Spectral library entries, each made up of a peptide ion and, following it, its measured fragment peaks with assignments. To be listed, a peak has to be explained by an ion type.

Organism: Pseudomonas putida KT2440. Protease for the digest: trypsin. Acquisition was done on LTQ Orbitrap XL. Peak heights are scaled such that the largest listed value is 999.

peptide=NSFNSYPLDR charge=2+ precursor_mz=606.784
> 86.10   104 imm(L/I)
> 120.08   816 imm(F)
> 174.09   389 a2
> 175.12   380 y1
> 202.08   443 b2
> 331.14   106 b3-H2O
> 349.15   257 b3
> 500.28   999 y4
> 663.34   278 y5
> 750.37   501 y6
> 847.39   50 y7-NH3
> 864.41   756 y7
> 1011.48   318 y8
Confidence: very high, 99%

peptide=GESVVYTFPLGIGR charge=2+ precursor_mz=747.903
> 120.08   326 imm(F)
> 136.08   519 imm(Y)
> 175.12   116 y1
> 187.07   237 b2
> 187.11   101 internal-SV
> 232.14   33 y2
> 256.09   281 b3-H2O
> 274.10   275 b3
> 355.16   364 b4-H2O
> 373.17   118 b4
> 612.38   392 y6
> 759.45   276 y7
> 860.50   578 y8
> 1023.56   999 y9
> 1122.62   538 y10
Confidence: very high, 99%